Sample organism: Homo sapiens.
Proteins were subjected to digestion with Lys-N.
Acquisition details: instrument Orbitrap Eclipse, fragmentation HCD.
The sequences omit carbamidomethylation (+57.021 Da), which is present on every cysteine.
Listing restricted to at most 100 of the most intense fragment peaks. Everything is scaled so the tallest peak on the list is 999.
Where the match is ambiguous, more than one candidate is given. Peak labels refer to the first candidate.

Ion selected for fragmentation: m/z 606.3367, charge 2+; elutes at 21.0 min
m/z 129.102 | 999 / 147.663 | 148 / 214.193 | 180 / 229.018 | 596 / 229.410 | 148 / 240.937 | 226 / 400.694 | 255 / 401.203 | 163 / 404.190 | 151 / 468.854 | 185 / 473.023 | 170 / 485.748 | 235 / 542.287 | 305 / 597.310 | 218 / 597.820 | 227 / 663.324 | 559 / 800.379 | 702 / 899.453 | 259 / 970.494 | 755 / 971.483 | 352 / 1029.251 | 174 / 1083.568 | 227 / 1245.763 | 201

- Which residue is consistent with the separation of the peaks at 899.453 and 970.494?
  The step is 71.041; alanine (A) has residue mass 71.037 and matches it.

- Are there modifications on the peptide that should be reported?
  Nope.

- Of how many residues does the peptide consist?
  It has 11 residues.

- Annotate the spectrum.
  970.494 (y9); 800.379 (y7); 663.324 (y6); 542.287 (y10 2+); 899.453 (y8); 400.694 (y7 2+); 485.748 (y9 2+); 1083.568 (y10); 597.820 (parent-NH3 2+); 214.193 (a2)

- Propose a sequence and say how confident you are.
  KIAVHCTVRGA (very strong, 99%)

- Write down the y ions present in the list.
  y6, y7, y8, y9 and y10.